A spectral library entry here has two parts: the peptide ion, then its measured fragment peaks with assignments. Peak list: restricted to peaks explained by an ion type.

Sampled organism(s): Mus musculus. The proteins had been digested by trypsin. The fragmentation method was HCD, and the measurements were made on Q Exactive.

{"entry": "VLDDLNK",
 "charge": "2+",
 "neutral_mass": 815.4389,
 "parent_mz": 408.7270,
 "mzs": [72.081,84.081,86.097,88.040,129.102,130.086,147.112,185.165,201.123,213.159,228.134,229.118,231.061,243.145,244.129,261.155,344.145,357.213,374.239,457.229,458.188,489.266,587.267,604.293,717.376],
 "intensities": [1.000,0.126,0.815,0.013,0.218,0.038,0.080,0.481,0.029,0.074,0.018,0.034,0.050,0.020,0.062,0.188,0.136,0.014,0.082,0.013,0.016,0.066,0.018,0.215,0.096],
 "annotation": ["immonium V","immonium K-NH3","immonium L/I","immonium D","y1-H2O","y1-NH3","y1","a2","internal LD-CO","b2","internal LN","internal LD","internal DD","y2-H2O","y2-NH3","y2","internal LDD","y3-NH3","y3","internal LDDL","internal DDLN","y4","y5-NH3","y5","y6"]}
Match confidence: very high, 99%

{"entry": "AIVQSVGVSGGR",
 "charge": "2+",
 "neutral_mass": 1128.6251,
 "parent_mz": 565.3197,
 "mzs": [84.045,86.097,101.071,157.133,158.092,175.119,185.128,198.087,216.097,228.134,284.196,289.161,341.218,359.167,376.191,414.719,475.261,532.283,631.349,718.381,828.427,829.414,846.441,945.505],
 "intensities": [0.149,0.787,0.090,0.872,0.072,0.185,0.686,0.056,0.086,0.277,0.111,0.074,0.061,0.098,0.213,0.110,0.102,0.767,0.365,1.000,0.093,0.169,0.499,0.214],
 "annotation": ["immonium Q-NH3","immonium L/I","immonium Q","a2","y1-NH3","y1","b2","internal QS-H2O","internal QS","internal VQ","b3","y3","internal IVQ","y4-NH3","y4","y9-H2O²⁺","y5","y6","y7","y8","y9-H2O","y9-NH3","y9","y10"]}
Match confidence: very high, 99%

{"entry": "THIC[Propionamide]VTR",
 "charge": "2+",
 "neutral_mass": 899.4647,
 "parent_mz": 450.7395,
 "mzs": [72.081,74.061,86.097,110.071,112.087,158.093,173.128,175.119,201.123,211.119,221.103,223.155,239.114,251.150,259.140,276.167,288.137,352.198,358.208,375.235,387.205,400.216,441.734,532.255,549.281,645.341,662.365],
 "intensities": [0.130,0.077,0.202,0.345,0.046,0.038,0.095,0.226,0.026,0.149,0.092,0.173,1.000,0.069,0.069,0.052,0.074,0.163,0.036,0.084,0.027,0.276,0.024,0.043,0.674,0.020,0.974],
 "annotation": ["immonium V","a1","immonium L/I","immonium H","immonium R-NH3","y1-NH3","internal VT-CO","y1","internal VT","a2","b2-H2O","internal HI-CO","b2","internal HI","y2-NH3","y2","internal IC[Propionamide]","b3","y3-NH3","y3","internal IC[Propionamide]V","y6²⁺","prec-H2O²⁺","y4-NH3","y4","y5-NH3","y5"]}
Match confidence: high, 90%